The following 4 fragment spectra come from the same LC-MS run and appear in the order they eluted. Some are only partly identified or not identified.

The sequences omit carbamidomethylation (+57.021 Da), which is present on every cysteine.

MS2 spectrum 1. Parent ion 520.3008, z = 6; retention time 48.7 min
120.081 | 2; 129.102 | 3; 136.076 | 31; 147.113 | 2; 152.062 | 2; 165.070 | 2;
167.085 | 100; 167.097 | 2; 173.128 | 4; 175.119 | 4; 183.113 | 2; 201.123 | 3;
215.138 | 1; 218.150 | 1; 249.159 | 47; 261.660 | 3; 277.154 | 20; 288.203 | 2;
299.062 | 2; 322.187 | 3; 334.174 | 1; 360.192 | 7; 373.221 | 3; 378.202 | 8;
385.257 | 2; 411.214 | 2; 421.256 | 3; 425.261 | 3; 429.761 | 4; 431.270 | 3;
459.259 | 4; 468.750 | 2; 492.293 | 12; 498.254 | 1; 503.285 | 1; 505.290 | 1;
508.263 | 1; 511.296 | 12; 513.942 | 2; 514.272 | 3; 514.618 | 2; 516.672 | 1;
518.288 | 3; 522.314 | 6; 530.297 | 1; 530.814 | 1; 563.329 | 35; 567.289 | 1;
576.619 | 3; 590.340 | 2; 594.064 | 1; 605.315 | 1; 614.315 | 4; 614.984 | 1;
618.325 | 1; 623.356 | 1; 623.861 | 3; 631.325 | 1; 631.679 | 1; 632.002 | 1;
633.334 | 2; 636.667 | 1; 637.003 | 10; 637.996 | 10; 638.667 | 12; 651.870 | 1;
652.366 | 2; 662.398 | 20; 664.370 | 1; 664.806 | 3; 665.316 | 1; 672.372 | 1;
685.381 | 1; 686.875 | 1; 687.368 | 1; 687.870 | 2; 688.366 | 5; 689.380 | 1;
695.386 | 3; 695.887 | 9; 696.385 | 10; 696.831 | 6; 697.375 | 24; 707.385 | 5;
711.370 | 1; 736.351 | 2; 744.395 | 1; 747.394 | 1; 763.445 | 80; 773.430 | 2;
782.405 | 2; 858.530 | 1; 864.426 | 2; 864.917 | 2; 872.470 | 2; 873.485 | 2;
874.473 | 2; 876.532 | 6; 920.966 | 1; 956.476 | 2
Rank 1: unknown
Observed mass: 3115.761 Da

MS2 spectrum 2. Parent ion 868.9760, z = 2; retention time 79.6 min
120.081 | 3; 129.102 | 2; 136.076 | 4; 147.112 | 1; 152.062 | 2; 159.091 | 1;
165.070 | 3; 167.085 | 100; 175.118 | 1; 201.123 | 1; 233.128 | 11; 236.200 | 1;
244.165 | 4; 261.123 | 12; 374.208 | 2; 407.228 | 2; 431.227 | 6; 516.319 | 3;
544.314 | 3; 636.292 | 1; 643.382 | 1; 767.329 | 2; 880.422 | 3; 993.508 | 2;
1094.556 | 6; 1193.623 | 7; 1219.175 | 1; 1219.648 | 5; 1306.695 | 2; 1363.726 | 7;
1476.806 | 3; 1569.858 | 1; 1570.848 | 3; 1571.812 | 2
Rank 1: PYIGIVTILMNDYPK - very likely
Calculated monoisotopic mass: 1735.9219 Da | Observed mass: 1735.937 Da | Order taken from the database: P1-Y2, N11-D12
Fragment annotation: 129.102 is y1-H2O | 136.076 is immonium Y | 147.112 is y1 | 233.128 is a2 | 244.165 is y2 | 261.123 is b2 | 374.208 is b3 | 407.228 is y3 | 431.227 is b4 | 516.319 is a5 | 544.314 is b5 | 636.292 is y5 | 643.382 is b6 | 767.329 is y6 | 880.422 is y7 | 993.508 is y8 | 1094.556 is y9 | 1193.623 is y10 | 1306.695 is y11 | 1363.726 is y12 | 1476.806 is y13

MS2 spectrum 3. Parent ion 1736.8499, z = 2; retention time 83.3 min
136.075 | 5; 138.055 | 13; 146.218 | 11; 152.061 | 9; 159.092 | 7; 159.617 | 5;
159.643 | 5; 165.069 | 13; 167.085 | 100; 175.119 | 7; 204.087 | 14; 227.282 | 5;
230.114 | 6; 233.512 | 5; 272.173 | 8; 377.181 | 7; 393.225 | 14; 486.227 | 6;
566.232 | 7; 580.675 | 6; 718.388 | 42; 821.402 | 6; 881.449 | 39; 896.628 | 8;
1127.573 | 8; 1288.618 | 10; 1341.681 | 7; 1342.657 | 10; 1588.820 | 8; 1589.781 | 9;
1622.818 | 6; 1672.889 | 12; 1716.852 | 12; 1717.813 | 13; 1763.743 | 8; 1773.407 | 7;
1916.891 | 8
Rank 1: TQFWLYFAGNLASGGAAGATSLCFVYPLDFAR picked at isotope +1 - very likely
Calculated monoisotopic mass: 3470.6758 Da | Observed mass: 3471.685 Da (M+1 peak) | Order taken from the database: T1-Q2, W4-A17, G18-V25, P27-D29, F30-A31
Fragment annotation: 136.075 is immonium Y | 159.092 is immonium W | 175.119 is y1 | 230.114 is b2 | 377.181 is b3 | 393.225 is y3 | 718.388 is y6 | 821.402 is b6-H2O | 881.449 is y7 | 1716.852 is y15

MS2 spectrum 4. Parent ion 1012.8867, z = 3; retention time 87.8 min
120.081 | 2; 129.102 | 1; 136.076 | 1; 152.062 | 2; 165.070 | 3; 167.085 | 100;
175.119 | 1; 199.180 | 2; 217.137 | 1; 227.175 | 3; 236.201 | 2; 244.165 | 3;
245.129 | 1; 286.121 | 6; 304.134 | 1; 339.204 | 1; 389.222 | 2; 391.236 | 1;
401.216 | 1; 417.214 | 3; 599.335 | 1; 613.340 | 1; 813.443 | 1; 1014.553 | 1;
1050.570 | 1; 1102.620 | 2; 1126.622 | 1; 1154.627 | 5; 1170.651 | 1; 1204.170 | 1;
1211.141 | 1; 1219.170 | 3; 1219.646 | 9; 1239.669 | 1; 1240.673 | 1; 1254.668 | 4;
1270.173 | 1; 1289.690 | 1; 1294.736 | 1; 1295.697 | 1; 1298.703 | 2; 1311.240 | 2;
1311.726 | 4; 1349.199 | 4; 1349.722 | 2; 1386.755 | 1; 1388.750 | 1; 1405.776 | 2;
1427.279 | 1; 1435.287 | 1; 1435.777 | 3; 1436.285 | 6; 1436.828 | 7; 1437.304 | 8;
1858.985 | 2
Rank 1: LLLTGTPLQN[Deamidated]NLEELFHLLNFLTPER - long shot; alternatively LLLTGTPLQNN[Deamidated]LEELFHLLNFLTPER - long shot; alternatively LLLTGTPLQ[Deamidated]NNLEELFHLLNFLTPER - long shot
Observed mass: 3035.638 Da
Fragment annotation under the best match: 120.081 is immonium F | 175.119 is y1 | 199.180 is a2 | 227.175 is b2 | 401.216 is y3 | 1102.620 is y9 | 1211.141 is y20-NH3 2+ | 1219.646 is y20 2+ | 1239.669 is y10 | 1240.673 is y10 isotope | 1270.173 is y21 2+ | 1349.199 is y23 2+ | 1386.755 is y11

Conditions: Organism(s): Homo sapiens. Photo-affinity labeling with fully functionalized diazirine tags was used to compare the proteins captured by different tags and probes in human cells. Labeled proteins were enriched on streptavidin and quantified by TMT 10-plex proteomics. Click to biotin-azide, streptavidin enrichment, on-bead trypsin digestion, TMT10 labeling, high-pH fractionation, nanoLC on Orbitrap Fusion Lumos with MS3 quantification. The protein sample was treated with trypsin for digestion. Run on Orbitrap Fusion Lumos, fragmented with HCD.